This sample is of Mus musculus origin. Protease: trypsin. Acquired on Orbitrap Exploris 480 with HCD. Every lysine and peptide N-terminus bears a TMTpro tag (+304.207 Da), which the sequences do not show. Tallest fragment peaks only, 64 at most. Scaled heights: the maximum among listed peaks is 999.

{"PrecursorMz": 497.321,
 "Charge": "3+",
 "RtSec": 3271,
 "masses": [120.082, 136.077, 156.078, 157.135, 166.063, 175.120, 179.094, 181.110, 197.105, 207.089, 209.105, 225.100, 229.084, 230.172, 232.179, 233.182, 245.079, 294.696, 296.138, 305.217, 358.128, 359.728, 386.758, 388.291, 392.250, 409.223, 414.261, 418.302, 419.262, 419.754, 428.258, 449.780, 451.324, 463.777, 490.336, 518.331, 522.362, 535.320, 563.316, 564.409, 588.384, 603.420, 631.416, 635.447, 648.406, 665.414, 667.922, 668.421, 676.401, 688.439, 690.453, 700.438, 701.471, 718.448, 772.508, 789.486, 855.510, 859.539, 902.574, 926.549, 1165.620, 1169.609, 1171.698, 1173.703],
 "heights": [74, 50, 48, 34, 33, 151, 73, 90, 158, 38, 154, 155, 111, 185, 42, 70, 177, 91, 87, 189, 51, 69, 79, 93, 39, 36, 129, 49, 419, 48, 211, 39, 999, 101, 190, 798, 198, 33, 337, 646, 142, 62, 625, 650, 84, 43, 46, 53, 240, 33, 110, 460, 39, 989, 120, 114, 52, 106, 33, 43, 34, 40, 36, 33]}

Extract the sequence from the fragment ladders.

Given a precursor m/z of 497.321 and a charge of 3+, the neutral mass equals 1488.941 Da.

Take water plus a proton (19.018) as the start and read the y series from the C-terminus:
y1 451.324: +432.306 = K(+304.21)
y2 564.409: +113.085 = L/I
y3 635.447: +71.038 = A
y4 772.508: +137.061 = H
y5 859.539: +87.031 = S
Subtracting the last y ion from MH+: 630.41 = a gap, not read here

The b ladder begins at 1.007 (a proton) and is read from the N-terminus:
b1 419.262: +418.255 = N with the terminal +304.21
b2 518.331: +99.069 = V
b3 631.416: +113.085 = L/I
b4 718.448: +87.032 = S
b5 855.510: +137.062 = H
b6 926.549: +71.039 = A
From: last b ion; to: whole peptide (MH+ - H2O); difference: 545.39 = a gap that could be K(+304.21) + L/I

Sequence matched: NVLSHAIK (theoretical mass 1488.927 Da). The masses do not tell L from I, so that choice is not read from the ladders.

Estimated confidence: high, 99%
Annotation: 181.110 is int. HA-CO; 197.105 is int. SH-CO; 207.089 is int. SH-H2O; 209.105 is int. HA; 225.100 is int. SH; 296.138 is int. SHA; 305.217 is whole tag; 386.758 is y4²⁺; 409.223 is int. LSHA; 419.262 is b1; 428.258 is b5²⁺; 451.324 is y1; 463.777 is b6²⁺; 490.336 is a2; 518.331 is b2; 564.409 is y2; 603.420 is a3; 631.416 is b3; 635.447 is y3; 690.453 is a4; 700.438 is b4-H2O; 718.448 is b4; 772.508 is y4; 855.510 is b5; 859.539 is y5; 926.549 is b6